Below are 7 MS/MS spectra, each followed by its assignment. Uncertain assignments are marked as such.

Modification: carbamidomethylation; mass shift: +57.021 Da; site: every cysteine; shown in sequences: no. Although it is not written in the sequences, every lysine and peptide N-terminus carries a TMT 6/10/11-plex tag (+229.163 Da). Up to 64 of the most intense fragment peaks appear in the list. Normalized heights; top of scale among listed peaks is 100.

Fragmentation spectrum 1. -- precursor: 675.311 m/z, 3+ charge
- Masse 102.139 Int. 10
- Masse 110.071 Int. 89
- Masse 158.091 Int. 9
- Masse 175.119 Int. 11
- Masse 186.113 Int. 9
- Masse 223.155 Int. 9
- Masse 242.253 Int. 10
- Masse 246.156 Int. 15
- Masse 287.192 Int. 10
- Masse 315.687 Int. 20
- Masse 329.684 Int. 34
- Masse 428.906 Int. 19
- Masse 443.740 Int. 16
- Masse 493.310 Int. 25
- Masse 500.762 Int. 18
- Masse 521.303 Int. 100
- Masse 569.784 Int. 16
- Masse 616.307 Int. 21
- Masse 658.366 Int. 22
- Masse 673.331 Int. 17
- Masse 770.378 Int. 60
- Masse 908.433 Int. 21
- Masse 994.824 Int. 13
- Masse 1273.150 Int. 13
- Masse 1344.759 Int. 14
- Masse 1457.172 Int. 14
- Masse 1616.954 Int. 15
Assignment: GPHHLDNSS(+79.97)PGPGSEAR
Estimated probability: 90%
Next best: GPHHLDNS(+79.97)SPGPGSEAR 10%
The site of the modification is ambiguous.
Peak identities (top candidate): b3 521.303, immonium H 110.071, y8 770.378, b4²⁺ 329.684, a3 493.310, b4 658.366, y6 616.307, b7²⁺ 500.762, y7 673.331, b6²⁺ 443.740, y2 246.156, y1 175.119, b1 287.192, y1-NH3 158.091

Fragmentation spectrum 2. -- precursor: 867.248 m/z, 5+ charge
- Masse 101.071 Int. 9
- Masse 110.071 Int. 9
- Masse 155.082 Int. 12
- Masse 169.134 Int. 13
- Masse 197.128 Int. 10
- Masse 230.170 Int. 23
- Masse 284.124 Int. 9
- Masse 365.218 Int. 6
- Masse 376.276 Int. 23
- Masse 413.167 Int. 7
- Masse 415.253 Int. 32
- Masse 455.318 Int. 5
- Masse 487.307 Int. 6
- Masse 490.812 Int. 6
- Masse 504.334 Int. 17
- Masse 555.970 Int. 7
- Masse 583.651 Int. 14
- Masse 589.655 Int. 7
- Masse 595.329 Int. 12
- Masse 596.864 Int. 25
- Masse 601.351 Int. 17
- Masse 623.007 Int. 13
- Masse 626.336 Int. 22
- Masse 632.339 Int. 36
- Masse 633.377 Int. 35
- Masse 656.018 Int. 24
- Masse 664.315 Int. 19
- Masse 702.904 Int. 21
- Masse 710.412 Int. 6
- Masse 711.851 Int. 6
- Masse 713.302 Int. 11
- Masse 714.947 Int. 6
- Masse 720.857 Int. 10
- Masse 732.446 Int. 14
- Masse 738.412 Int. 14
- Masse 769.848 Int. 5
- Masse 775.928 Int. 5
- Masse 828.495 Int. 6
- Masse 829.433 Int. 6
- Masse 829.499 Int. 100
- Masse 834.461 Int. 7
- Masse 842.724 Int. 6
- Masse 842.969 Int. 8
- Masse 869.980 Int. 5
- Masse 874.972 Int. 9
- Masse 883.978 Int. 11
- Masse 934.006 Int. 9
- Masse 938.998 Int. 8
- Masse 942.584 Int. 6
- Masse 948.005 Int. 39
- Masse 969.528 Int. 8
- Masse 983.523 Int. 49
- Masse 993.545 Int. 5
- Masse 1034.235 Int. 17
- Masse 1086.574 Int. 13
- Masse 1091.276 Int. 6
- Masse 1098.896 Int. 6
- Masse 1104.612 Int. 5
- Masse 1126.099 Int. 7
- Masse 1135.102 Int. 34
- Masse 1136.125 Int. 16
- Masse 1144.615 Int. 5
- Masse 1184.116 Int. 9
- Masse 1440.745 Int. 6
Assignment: NGLSHPKPDSSSTQAPGEES(+79.97)ETEKEIPVEQK
Estimated probability: 65%
Next best: NGLSHPKPDSSSTQAPGEESET(+79.97)EKEIPVEQK 35%
The site of the modification is ambiguous.
Peak identities (top candidate): y5 829.499, b15²⁺ 983.523, b14²⁺ 948.005, b14³⁺ 632.339, y3 633.377, y16-H3PO4²⁺ 1135.102, y5²⁺ 415.253, b7²⁺ 596.864, b15³⁺ 656.018, y1 376.276, whole tag 230.170, b9²⁺ 702.904, y2 504.334, b4 601.351, b5 738.412, y4 732.446, PV-CO internal 169.134, y15-H3PO4²⁺ 1086.574, PG internal 155.082, b13²⁺ 883.978, PV internal 197.128, immonium Q 101.071, immonium H 110.071, PGE internal 284.124, b13-H2O²⁺ 874.972, b14-H2O²⁺ 938.998, PGEE internal 413.167, b13³⁺ 589.655, b12³⁺ 555.970, y8²⁺ 714.947, y2-NH3 487.307, a5 710.412, y6 942.584, y13-H3PO4²⁺ 993.545, PK internal 455.318

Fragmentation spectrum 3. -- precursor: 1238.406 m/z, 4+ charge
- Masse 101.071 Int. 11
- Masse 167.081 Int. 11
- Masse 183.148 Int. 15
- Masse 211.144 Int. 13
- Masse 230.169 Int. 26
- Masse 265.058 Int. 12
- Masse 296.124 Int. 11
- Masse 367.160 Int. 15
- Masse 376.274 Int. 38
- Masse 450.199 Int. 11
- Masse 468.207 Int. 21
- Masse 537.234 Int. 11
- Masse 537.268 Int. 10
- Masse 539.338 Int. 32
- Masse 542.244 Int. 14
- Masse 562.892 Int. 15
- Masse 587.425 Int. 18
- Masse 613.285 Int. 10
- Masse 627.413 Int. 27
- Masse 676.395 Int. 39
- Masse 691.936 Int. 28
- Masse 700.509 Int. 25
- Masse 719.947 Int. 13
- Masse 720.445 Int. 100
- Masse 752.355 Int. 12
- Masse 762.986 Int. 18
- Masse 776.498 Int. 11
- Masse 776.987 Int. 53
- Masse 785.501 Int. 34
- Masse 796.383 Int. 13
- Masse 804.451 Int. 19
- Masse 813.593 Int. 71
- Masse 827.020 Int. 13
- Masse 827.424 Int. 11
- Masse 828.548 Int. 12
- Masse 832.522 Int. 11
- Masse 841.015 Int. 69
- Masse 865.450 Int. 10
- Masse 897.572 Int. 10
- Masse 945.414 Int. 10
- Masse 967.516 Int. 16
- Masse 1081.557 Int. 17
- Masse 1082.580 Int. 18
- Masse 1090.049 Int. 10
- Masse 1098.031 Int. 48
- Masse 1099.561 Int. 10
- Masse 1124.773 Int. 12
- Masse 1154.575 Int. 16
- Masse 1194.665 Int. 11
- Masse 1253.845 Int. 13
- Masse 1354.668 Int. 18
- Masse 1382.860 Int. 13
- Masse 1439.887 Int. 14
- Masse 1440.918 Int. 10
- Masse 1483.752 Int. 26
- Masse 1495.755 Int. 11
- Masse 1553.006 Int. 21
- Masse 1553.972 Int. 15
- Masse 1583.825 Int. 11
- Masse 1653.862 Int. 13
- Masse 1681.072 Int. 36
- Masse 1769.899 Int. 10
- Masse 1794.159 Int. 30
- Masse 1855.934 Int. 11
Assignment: KIIPTLEEGLQLPS(+79.97)PTATSQLPLESDAVECLNYQHYK
Estimated probability: 70%
Next best: KIIPTLEEGLQLPSPTATS(+79.97)QLPLESDAVECLNYQHYK 15%; KIIPTLEEGLQLPSPT(+79.97)ATSQLPLESDAVECLNYQHYK 5%; KIIPTLEEGLQLPSPTAT(+79.97)SQLPLESDAVECLNYQHYK 5%
The site of the modification is ambiguous.
Peak identities (top candidate): b9²⁺ 720.445, b3 813.593, b11²⁺ 841.015, b10²⁺ 776.987, y16²⁺ 1098.031, y3 676.395, y1 376.274, y2 539.338, b8²⁺ 691.936, b7²⁺ 627.413, whole tag 230.169, b2 700.509, y4 804.451, b1 587.425, y8 1354.668, y6 1081.557, y17²⁺ 1154.575, y5 967.516, IP-CO internal 183.148, b6²⁺ 562.892, b9 1439.887, PLESD internal 542.244, IP internal 211.144, b8 1382.860, PS(+79.97) internal 265.058, b6 1124.773, immonium Q 101.071

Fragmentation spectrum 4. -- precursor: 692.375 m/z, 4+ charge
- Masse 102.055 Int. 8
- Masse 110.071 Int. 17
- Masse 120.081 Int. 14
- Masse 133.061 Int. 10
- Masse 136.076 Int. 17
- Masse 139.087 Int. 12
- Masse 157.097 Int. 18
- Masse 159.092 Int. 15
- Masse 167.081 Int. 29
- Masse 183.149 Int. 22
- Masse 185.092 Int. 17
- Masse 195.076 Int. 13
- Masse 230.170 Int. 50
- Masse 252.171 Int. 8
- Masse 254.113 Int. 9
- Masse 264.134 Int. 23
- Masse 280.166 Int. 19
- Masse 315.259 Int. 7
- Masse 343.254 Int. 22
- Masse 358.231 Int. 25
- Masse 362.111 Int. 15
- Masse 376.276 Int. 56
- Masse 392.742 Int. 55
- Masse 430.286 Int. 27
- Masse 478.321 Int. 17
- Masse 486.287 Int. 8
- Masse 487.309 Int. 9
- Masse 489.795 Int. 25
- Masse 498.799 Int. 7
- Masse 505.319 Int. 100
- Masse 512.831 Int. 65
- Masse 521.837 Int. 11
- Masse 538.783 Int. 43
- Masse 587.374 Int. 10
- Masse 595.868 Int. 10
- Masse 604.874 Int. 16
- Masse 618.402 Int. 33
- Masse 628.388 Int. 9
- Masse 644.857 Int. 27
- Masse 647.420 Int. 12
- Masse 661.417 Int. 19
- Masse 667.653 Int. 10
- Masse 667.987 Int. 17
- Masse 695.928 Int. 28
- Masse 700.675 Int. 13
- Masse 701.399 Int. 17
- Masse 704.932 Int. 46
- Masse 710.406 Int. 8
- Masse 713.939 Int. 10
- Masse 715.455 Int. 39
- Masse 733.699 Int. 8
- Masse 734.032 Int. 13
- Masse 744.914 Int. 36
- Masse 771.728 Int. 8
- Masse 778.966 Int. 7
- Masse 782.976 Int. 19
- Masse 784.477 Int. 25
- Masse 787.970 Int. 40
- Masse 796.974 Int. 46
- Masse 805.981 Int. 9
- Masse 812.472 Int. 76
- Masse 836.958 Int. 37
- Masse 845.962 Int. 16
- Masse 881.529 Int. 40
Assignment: LSPAKS(+79.97)PSLSPSPPS(+79.97)PIEK
Estimated probability: 90%
Next best: LSPAKSPS(+79.97)LSPSPPS(+79.97)PIEK 5%
The site of the modification is ambiguous.
Peak identities (top candidate): y2 505.319, b6-H3PO4²⁺ 512.831, y1 376.276, y5-H3PO4²⁺ 392.742, whole tag 230.170, b10-H3PO4²⁺ 704.932, b12-H3PO4²⁺ 796.974, y7²⁺ 538.783, y6-H3PO4 881.529, y4 715.455, b12-H2O²⁺ 836.958, b10-H2O²⁺ 744.914, y3 618.402, SP-H2O internal 167.081, b8-H2O²⁺ 644.857, b2 430.286, y7-H3PO4²⁺ 489.795, y5-H3PO4 784.477, y4²⁺ 358.231, b1 343.254, b9-H3PO4²⁺ 661.417, SP-CO internal 157.097, b5²⁺ 478.321, SP internal 185.092, b9-H2O²⁺ 701.399, b12²⁺ 845.962, b8-H3PO4²⁺ 604.874, PPS(+79.97) internal 362.111, y2-H2O 487.309, b9²⁺ 710.406, immonium E 102.055, a1 315.259

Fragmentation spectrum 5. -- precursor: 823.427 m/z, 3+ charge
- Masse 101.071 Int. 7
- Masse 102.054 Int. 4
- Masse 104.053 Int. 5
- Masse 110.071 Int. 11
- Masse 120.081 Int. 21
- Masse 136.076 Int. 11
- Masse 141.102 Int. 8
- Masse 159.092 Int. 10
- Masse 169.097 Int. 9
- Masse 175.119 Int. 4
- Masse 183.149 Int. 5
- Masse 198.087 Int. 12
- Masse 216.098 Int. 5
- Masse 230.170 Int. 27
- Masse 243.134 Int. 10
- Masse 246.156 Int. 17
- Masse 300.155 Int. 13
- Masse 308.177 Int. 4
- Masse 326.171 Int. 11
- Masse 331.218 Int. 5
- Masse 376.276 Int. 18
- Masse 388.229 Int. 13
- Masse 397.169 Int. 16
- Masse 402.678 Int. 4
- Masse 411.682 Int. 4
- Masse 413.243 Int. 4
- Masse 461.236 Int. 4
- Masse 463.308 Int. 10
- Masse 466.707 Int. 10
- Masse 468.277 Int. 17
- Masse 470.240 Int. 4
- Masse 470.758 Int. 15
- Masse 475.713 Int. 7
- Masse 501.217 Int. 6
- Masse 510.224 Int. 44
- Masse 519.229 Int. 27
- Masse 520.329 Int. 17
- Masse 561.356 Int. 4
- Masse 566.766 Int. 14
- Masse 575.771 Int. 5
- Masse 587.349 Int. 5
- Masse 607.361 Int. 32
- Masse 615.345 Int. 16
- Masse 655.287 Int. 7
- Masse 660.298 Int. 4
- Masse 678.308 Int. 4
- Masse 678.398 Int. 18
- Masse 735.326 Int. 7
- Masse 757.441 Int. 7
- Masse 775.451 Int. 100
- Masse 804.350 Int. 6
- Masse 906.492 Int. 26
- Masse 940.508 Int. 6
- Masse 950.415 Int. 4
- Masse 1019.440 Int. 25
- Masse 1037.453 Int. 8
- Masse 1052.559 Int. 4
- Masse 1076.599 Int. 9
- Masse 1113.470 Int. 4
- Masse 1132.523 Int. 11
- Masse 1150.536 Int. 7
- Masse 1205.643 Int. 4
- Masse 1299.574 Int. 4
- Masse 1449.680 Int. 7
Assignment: S(+79.97)PPSGSQSLLEGIMPASGSK
Estimated probability: 98%
Next best: -
Peak identities: y6 775.451, y4 607.361, whole tag 230.170, y7 906.492, b8-H2O 1019.440, y1 376.276, y5 678.398, y3 520.329, b1 397.169, LEG internal 300.155, y6²⁺ 388.229, SQ-H2O internal 198.087, b9-H2O 1132.523, y2 463.308, LE internal 243.134, PA internal 169.097, y9 1076.599, PA-CO internal 141.102, b8 1037.453, y6-H2O 757.441, b9 1150.536, b5 735.326, b12 1449.680, immonium Q 101.071, b6-H2O 804.350, SQ internal 216.098, immonium M 104.053, y10 1205.643, b4 678.308, b7 950.415, b4-H2O 660.298, immonium E 102.054, b9-H3PO4 1052.559

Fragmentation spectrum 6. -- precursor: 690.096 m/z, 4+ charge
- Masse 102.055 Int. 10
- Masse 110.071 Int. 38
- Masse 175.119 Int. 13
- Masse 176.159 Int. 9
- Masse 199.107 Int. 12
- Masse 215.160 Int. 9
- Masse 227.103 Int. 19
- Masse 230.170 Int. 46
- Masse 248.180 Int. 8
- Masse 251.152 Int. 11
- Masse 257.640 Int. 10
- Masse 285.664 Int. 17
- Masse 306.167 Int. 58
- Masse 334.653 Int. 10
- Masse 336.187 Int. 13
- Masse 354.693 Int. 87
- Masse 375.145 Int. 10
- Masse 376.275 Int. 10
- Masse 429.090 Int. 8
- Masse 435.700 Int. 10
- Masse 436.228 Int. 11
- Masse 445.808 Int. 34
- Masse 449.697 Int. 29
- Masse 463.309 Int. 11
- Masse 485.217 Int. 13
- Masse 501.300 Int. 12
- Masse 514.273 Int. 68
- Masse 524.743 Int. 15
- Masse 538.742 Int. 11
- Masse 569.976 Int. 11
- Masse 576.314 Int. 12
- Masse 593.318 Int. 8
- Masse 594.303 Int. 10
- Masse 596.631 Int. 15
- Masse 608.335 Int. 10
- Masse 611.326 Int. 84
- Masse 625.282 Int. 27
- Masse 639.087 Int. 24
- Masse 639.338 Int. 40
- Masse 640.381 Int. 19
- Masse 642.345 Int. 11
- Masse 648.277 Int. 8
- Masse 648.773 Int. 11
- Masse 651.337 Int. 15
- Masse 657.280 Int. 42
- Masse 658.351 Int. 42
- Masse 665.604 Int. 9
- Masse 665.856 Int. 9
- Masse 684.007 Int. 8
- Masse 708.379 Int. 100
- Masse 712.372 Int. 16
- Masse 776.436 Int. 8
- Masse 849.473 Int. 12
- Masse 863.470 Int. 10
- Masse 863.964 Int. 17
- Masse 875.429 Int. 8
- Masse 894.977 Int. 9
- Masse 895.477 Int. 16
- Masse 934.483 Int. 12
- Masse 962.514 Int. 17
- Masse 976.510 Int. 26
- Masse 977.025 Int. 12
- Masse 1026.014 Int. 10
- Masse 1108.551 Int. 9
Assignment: RDS(+79.97)TEAPKPESSPEPPPGQGR
Estimated probability: 95%
Next best: -
Peak identities: y7 708.379, y7²⁺ 354.693, y6 611.326, y5 514.273, y6²⁺ 306.167, whole tag 230.170, b5²⁺ 449.697, b14-H3PO4²⁺ 976.510, PE internal 227.103, b3-H3PO4²⁺ 285.664, b8²⁺ 712.372, y15²⁺+i 895.477, b7-H2O²⁺ 524.743, b4-H3PO4²⁺ 336.187, b6²⁺ 485.217, y1 175.119, y9 934.483, b2 501.300, PE-CO internal 199.107, b2²⁺ 251.152, b6-H3PO4²⁺ 436.228, immonium E 102.055, b3²⁺ 334.653, y5²⁺ 257.640, y6-NH3 594.303, b12-H3PO4²⁺ 863.470, p-H3PO4⁴⁺+i 665.856, y15²⁺ 894.977, p-H3PO4⁴⁺ 665.604, b14³⁺ 684.007, b10-H3PO4²⁺ 776.436

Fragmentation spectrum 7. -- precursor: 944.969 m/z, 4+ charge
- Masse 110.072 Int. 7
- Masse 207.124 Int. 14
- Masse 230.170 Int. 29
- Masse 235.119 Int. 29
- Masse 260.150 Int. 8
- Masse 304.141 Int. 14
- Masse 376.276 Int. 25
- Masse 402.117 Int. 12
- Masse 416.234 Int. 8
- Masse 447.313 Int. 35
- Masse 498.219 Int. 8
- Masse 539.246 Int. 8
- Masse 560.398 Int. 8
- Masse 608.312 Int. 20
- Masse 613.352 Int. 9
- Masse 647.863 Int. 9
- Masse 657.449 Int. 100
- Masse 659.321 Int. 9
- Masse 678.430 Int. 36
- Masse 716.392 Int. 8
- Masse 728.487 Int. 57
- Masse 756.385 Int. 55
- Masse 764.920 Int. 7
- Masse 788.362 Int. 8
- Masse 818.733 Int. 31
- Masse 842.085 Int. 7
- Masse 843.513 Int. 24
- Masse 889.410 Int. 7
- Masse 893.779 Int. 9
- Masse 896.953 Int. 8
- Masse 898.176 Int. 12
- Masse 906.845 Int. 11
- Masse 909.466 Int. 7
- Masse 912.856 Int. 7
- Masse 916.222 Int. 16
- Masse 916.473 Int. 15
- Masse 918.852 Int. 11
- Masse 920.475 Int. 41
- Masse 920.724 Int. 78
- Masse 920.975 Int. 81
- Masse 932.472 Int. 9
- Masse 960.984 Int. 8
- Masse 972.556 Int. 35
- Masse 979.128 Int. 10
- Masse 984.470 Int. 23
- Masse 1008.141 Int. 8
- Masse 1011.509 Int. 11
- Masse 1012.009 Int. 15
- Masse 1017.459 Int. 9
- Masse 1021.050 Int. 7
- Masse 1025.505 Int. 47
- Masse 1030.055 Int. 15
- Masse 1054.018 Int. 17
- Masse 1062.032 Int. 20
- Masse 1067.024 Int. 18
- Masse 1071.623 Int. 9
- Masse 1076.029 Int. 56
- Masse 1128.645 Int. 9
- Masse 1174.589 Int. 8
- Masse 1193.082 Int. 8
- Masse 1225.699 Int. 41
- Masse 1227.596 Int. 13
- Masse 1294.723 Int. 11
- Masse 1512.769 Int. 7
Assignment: GENEETLGRPAQPPSAGETPHS(+79.97)PGVEDAPIAK
Estimated probability: 99%
Next best: -
Peak identities: y4 657.449, p-H3PO4⁴⁺+2i 920.975, p-H3PO4⁴⁺+i 920.724, y5 728.487, b19²⁺ 1076.029, b12²⁺ 756.385, b18²⁺ 1025.505, p-H3PO4⁴⁺ 920.475, y10 1225.699, y2 447.313, y7 972.556, PH internal 235.119, whole tag 230.170, y1 376.276, y6 843.513, b9²⁺ 608.312, b19-H2O²⁺ 1067.024, PH-CO internal 207.124, b22-H3PO4²⁺ 1227.596, PHS(+79.97) internal 402.117, y11-H3PO4 1294.723, b4 659.321, y10²⁺ 613.352, y8 1071.623, b16²⁺ 932.472, y9 1128.645, y11-H3PO4²⁺ 647.863, b17²⁺ 960.984, b5 788.362, y12-H3PO4²⁺ 716.392, PGVED internal 498.219, PPSAGE internal 539.246, y3 560.398, b21²⁺ 1193.082, b2 416.234, b15²⁺ 896.953, y13-H3PO4²⁺ 764.920, b6 889.410, immonium H 110.072

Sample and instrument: The sample derives from Rattus norvegicus. The study asks how glucose stimulation changes protein phosphorylation and kinase activity over time in insulin-secreting rat beta-cells. INS-1E cells were exposed to high glucose (16.7 mM) or kept at low glucose (2.5 mM) for 5, 30 and 60 min. Samples were TMT10plex-multiplexed, so each run holds several conditions, and both phospho-enriched and non-enriched fractions were analysed. The sample was digested using trypsin. Measured on LTQ Orbitrap Elite.